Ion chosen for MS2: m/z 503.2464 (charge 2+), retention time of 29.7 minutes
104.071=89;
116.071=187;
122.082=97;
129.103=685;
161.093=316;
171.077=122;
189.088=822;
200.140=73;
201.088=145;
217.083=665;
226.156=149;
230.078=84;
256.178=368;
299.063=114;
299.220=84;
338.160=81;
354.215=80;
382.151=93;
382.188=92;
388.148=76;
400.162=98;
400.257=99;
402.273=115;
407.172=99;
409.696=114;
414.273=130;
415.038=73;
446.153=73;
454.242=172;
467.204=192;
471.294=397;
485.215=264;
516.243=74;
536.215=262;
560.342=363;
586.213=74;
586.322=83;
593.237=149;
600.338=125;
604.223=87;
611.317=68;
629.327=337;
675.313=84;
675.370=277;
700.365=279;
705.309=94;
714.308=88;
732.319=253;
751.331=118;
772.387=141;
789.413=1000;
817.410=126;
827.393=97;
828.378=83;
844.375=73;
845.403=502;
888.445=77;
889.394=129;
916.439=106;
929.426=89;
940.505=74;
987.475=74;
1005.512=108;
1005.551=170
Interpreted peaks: y2 (161.093), a2 (189.088), b2 (217.083), ND internal (230.078), NDGT internal (388.148), GTKI internal (400.257), y4 (402.273), TKIA internal (414.273), b4 (446.153), y6 (560.342), b6-H2O (586.213), b6 (604.223), y7 (675.370), b7-H2O (714.308), b7 (732.319), y8-NH3 (772.387), y8 (789.413), a8 (817.410), b8-H2O (827.393), b8-NH3 (828.378), b8 (845.403), a9 (888.445), b9 (916.439)
Best candidate: SENDGTKIAA, confident, 99%
Theoretical neutral mass: 1004.4775 Da
Precursor error: +0.8 ppm
Protein match: Armadillo repeat-containing protein 3 (ARMC3, Q5W041)
Location: 327-336
Organism: Homo sapiens
Observed mass: 1004.478 Da
Residues whose order the peaks leave open: S1-E2, G5-T6

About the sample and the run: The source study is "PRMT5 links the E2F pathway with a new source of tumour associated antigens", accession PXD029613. organism=Homo sapiens. Recorded for this sample: strain: HCT116; material: colon cancer cells. The peptides were measured without protease digestion. Instrument: Orbitrap Fusion Lumos.